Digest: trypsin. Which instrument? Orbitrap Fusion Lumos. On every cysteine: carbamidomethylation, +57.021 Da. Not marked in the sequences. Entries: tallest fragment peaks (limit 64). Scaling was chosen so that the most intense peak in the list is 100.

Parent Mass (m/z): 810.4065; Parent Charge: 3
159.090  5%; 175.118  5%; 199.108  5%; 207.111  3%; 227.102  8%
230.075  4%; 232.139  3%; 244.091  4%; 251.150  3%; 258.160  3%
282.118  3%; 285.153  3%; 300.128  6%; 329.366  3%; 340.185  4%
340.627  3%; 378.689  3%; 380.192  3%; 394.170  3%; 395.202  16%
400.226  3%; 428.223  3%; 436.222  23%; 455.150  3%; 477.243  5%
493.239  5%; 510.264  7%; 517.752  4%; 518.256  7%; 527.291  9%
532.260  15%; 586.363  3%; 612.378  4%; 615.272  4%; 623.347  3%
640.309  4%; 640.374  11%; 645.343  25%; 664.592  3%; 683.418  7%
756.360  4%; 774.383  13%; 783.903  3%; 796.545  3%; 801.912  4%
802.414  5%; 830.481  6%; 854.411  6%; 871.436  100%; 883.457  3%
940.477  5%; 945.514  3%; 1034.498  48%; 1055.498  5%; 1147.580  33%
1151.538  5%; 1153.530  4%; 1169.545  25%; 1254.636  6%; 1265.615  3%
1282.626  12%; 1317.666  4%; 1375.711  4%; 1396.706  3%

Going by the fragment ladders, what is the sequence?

Converting the precursor at m/z 810.4065 (3+) to neutral mass gives 2428.198 Da.

From the C-terminus, the y series, with water plus one proton (19.018) as its origin:
y1 175.118: +156.100 = R
y2 232.139: +57.021 = G
y3 395.202: +163.063 = Y
y4 532.260: +137.058 = H
y5 645.343: +113.083 = L/I
y6 774.383: +129.040 = E
y7 871.436: +97.053 = P
y8 1034.498: +163.062 = Y
y9 1147.580: +113.082 = L/I
Delta mass, final y ion to intact peptide (MH+): 1281.62 = unidentified residues

In the b series, reading runs from the N-terminus and begins at a proton (1.007):
b? 428.223: +427.216 = unidentified residues
b? 527.291: +99.068 = V
b? 640.374: +113.083 = L/I
b? 883.457: +243.083 = perhaps D + Q, or E + N, or G + W (order unknown)
b? 940.477: +57.020 = G
b? 1055.498: +115.021 = a mass that would fit D
b? 1169.545: +114.047 = a mass that would fit N, or G + G
b? 1282.626: +113.081 = L/I

Combined: (427.216 Da)VL(243.083 Da)G(115.021 Da)(114.047 Da)LLYPELHYGR. These steps give only the mass of each gap. Any L could be I.

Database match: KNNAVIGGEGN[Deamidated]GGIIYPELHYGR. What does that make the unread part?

Gap 427.216 -> KNNA (427.218)
Gap 243.083 -> GGE (243.086)
Gap 115.021 -> N[Deamidated] (115.027)
Gap 114.047 -> GG (114.043)
The peptide's calculated mass is 2428.214 Da.

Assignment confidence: confident, 98%
Peak labels: y1 (175.118); internal PE-CO (199.108); internal PE (227.102); internal GN[Deamidated]G (230.075); y2 (232.139); internal GGE (244.091); internal LH (251.150); internal NAV (285.153); internal NNA (300.128); internal PEL (340.185); y6-H2O^2 (378.689); internal ELH (380.192); y3 (395.202); a4 (400.226); b4 (428.223); y7^2 (436.222); internal PELH (477.243); b5-NH3 (510.264); y8^2 (517.752); b5 (527.291); y4 (532.260); a6 (612.378); b6-NH3 (623.347); b6 (640.374); y5 (645.343); y6 (774.383); y7-NH3 (854.411); y7 (871.436); b9 (883.457); b10 (940.477); y8 (1034.498); b11 (1055.498); y9 (1147.580); b13-H2O (1151.538); b13 (1169.545); a14 (1254.636); b14 (1282.626)